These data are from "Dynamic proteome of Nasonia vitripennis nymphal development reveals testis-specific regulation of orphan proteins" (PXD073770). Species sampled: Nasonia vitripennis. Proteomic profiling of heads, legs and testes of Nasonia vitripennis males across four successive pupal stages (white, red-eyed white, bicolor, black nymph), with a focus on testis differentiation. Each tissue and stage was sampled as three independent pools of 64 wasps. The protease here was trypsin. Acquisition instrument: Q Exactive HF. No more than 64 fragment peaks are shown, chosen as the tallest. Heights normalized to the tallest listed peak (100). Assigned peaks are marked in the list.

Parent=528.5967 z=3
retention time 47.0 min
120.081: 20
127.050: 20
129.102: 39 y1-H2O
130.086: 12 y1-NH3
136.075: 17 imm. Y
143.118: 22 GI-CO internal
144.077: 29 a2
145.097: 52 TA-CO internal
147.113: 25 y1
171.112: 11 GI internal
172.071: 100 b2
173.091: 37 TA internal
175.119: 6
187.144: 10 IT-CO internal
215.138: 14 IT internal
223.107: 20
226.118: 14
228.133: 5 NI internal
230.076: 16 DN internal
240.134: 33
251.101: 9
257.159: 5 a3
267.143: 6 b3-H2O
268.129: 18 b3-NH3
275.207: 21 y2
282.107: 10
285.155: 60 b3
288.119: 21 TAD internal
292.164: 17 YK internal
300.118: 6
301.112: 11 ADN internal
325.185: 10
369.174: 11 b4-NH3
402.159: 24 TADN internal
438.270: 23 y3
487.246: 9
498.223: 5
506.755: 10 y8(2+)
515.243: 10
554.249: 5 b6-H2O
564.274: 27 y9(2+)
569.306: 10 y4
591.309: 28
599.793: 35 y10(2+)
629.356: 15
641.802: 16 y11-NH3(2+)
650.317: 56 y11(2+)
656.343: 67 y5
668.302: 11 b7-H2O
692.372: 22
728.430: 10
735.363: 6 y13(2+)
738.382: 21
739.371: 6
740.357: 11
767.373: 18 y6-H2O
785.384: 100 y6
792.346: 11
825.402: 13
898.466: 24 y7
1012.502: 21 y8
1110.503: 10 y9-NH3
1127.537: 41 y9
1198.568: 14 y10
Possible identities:
#1 NGITADNIESMYKK | very high, 99%
Modifications: none | Theoretical neutral mass: 1582.7661 Da | Matched intensity: 78% | Cleavages seen: 13 of 13 | Protein match: Large ribosomal subunit protein uL18 (A0A7M7GB40) | Protein positions: 229-242 | Neutral mass: 1582.768 Da